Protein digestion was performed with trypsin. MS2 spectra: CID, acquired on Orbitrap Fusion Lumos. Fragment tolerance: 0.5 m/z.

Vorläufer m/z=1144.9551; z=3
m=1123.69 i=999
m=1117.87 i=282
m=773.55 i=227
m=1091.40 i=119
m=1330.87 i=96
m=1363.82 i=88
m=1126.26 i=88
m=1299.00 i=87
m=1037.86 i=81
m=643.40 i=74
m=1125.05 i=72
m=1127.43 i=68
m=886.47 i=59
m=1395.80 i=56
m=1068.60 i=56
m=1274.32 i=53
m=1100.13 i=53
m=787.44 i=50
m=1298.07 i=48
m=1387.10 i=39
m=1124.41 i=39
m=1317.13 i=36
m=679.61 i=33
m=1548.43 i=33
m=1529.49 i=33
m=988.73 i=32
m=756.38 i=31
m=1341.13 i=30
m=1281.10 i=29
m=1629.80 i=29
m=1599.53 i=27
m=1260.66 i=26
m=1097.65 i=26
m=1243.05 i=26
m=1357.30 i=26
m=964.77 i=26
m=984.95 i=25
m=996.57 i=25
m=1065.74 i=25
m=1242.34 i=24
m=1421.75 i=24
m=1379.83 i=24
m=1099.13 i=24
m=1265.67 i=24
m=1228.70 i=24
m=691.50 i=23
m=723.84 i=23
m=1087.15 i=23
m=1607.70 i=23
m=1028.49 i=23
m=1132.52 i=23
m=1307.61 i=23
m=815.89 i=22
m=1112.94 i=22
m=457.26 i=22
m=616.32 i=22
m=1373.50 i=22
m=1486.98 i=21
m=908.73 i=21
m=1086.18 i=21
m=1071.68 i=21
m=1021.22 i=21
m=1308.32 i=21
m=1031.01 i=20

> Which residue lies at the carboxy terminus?
Lysine [K].

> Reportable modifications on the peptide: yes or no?
Yes. What should be reported: a TMT 6/10/11-plex tag on the N-terminus, oxidation on M6, a TMT 6/10/11-plex tag on K19 and a TMT 6/10/11-plex tag on K25.

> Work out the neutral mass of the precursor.
Using (m/z − 1.00728) × 3, the mass is 3431.843 Da.

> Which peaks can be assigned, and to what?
{"773.55": "y5", "1486.98": "y9", "908.73": "y12²⁺ +LES", "1037.86": "y14²⁺ +EE", "1395.80": "y21²⁺", "457.26": "b2 +[TMT6plex]-NI", "643.40": "b4 +AD", "1132.52": "b8", "1260.66": "b10 +AG", "1274.32": "b19²⁺", "1330.87": "b20²⁺ +I", "1529.49": "b24²⁺"}

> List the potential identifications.
[TMT6plex]-NIADLM[Oxidation]TQAGVEELESENK[TMT6plex]IPATQK[TMT6plex]
Estimated confidence: high, 99%

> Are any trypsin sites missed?
After K19; 1 in total.

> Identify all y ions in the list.
y5, y9, y12, y14 and y21.